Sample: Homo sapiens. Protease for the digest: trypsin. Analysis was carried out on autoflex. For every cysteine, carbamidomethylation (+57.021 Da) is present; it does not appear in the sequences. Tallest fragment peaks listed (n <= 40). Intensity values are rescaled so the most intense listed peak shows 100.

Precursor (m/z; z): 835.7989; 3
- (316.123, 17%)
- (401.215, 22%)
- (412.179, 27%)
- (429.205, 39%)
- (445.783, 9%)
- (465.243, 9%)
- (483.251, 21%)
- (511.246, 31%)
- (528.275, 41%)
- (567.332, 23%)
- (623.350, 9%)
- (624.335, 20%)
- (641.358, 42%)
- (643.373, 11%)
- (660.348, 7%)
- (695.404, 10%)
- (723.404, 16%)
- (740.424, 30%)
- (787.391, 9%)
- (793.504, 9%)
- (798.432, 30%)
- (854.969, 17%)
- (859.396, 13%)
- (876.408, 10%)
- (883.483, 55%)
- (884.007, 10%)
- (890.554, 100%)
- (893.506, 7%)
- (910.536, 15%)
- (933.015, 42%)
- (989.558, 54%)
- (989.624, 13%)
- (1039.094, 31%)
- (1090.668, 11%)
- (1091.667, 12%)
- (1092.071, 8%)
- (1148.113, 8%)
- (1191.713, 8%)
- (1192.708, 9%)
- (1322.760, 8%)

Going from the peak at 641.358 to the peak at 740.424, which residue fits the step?
That is a gap of 99.066, so it matches valine (V) (residue mass 99.068).

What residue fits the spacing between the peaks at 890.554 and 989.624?
They sit 99.070 apart, and that matches valine (V) (residue mass 99.068).

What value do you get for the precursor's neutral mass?
2504.375 Da, where the mass equals 3 times (m/z − 1.00728).

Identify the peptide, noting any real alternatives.
SGGNLVLVGLGSEMTTVPLLHAAIR (prob. 99%)

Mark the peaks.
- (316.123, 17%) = b4
- (401.215, 22%) = a5
- (412.179, 27%) = b5-17
- (429.205, 39%) = b5
- (445.783, 9%) = y8^2+
- (465.243, 9%) = n/a
- (483.251, 21%) = n/a
- (511.246, 31%) = b6-17
- (528.275, 41%) = b6
- (567.332, 23%) = y5
- (623.350, 9%) = b7-18
- (624.335, 20%) = b7-17
- (641.358, 42%) = b7
- (643.373, 11%) = n/a
- (660.348, 7%) = n/a
- (695.404, 10%) = n/a
- (723.404, 16%) = b8-17
- (740.424, 30%) = b8
- (787.391, 9%) = n/a
- (793.504, 9%) = y7
- (798.432, 30%) = y15^2+
- (854.969, 17%) = y16^2+
- (859.396, 13%) = n/a
- (876.408, 10%) = n/a
- (883.483, 55%) = y17^2+
- (884.007, 10%) = n/a
- (890.554, 100%) = y8
- (893.506, 7%) = b10-17
- (910.536, 15%) = b10
- (933.015, 42%) = y18^2+
- (989.558, 54%) = y19^2+
- (989.624, 13%) = y9
- (1039.094, 31%) = y20^2+
- (1090.668, 11%) = y10
- (1091.667, 12%) = y10 isotope
- (1092.071, 8%) = n/a
- (1148.113, 8%) = n/a
- (1191.713, 8%) = y11
- (1192.708, 9%) = y11 isotope
- (1322.760, 8%) = y12

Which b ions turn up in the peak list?
b4, b5, b6, b7, b8 and b10.

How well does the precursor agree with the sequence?
With a calculated m/z of 835.8001, the error comes to -1.4 ppm.